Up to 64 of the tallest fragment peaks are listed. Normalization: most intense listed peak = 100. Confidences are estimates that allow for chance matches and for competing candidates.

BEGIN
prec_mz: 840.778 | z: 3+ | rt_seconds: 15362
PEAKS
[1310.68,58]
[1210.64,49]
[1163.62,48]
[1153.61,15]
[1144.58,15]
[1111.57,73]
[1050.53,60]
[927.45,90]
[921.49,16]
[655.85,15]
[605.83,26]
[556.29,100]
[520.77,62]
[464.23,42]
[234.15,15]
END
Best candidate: RGQDVELELAVFLEETLSKESK (90%)
Modified residues: none
Molecular formula: C110H182N28O39
Backbone bonds with an ion: 9 of 21
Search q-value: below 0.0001
Protein: Curved DNA-binding protein (cbpA, Q88DH7)
Position in protein: 130-151
Protein's organism: Pseudomonas putida
Measured neutral mass: 2519.312 Da
Order taken from the database: R1-V5, E6-E8, E15-E20, S21-K22
Fragment assignments:
234.15  y2
921.49  y8
1050.53  y9
1163.62  y10
1310.68  y11
655.85  y11 2+
556.29  b5
927.45  b8
464.23  b8 2+
520.77  b9 2+
1111.57  b10
1210.64  b11
605.83  b11 2+

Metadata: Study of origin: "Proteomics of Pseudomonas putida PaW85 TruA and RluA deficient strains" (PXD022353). The biological material was derived from Pseudomonas putida KT2440. Conditions of this sample: strain: PaW85 (KT2440 isogenic); material: whole cells; genotype: rluA deletion; medium: M9 glucose + casamino acids; time: mid-log phase. Digested with trypsin. Instrument used: LTQ Orbitrap XL.